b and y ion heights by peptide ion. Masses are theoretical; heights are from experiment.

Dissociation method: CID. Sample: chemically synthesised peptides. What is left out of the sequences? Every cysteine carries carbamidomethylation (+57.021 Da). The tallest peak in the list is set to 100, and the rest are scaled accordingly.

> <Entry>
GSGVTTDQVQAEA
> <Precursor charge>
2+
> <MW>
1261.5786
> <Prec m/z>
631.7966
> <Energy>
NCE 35
Mass          Intensity (%) Ion
1044.50       63            b11
973.46        100           b10
962.44        37            y9
861.39        19            y8
845.40        85            b9
760.35        22            y7
746.33        30            b8
645.32        7             y6
618.27        11            b7
517.26        26            y5
503.25        33            b6
418.19        37            y4
402.20        19            b5
301.15        26            b4
290.13        22            y3
219.10        11            y2
$$$$

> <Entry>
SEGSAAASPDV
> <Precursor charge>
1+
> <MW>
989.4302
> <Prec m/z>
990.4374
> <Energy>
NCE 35
Mass          Intensity (%) Ion
873.36        24            b10
774.36        16            y9
758.33        4             b9
717.34        4             y8
661.28        100           b8
630.31        9             y7
574.25        27            b7
559.27        14            y6
503.21        13            b6
488.24        3             y5
432.17        8             b5
417.20        23            y4
330.17        13            y3
$$$$

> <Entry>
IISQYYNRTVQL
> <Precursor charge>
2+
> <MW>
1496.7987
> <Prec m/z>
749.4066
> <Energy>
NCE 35
Mass          Intensity (%) Ion
1238.65       72            b10
1139.58       11            b9
1056.55       9             y8
1038.54       13            b8
893.48        15            y7
882.44        4             b7
768.39        4             b6
730.42        7             y6
692.86        2             y11++
683.86        100           b11++
636.32        2             y10++
619.83        9             b10++
616.38        6             y5
605.33        7             b5
592.81        3             y9++
570.30        15            b9++
528.78        2             y8++
519.77        2             b8++
460.28        3             y4
442.27        4             b4
365.71        2             y6++
359.23        5             y3
260.16        15            y2
$$$$

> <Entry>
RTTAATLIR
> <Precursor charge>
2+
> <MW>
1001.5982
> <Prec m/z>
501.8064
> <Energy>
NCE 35
Mass          Intensity (%) Ion
846.50        70            y8
828.49        100           b8
745.46        41            y7
715.41        88            b7
644.41        18            y6
602.33        26            b6
573.37        11            y5
430.24        6             b4
423.76        2             y8++
414.75        3             b8++
401.29        5             y3
373.23        2             y7++
359.20        3             b3
358.21        2             b7++
301.67        2             b6++
288.20        6             y2
258.16        3             b2
251.67        1             y4++
251.14        3             b5++
175.12        55            y1
$$$$